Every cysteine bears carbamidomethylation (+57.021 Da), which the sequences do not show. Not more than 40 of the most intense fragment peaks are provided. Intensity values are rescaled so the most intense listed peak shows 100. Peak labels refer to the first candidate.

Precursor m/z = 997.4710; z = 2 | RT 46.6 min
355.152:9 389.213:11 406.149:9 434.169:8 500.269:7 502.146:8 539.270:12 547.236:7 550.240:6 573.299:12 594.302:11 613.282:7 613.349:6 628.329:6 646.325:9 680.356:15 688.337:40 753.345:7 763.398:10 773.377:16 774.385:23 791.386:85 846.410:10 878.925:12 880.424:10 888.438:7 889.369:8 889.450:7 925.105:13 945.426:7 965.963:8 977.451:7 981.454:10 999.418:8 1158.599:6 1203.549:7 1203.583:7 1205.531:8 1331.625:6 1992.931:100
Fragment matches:
mz,ion
688.337,y6
763.398,a7
773.377,b7-H2O
791.386,b7
846.410,y8
888.438,b8
889.450,b8 isotope
977.451,y9
1203.549,y11
1331.625,y12
Match: VATYDLQPEMSAPQVCGK
Conf.: 90%
Lower-ranked matches: none
Elemental formula: C85H136N22O29S2; Calculated monoisotopic mass: 1992.9285 Da; Cleavages seen: 6 of 17; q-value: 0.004

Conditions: Peptides were generated by digestion with trypsin.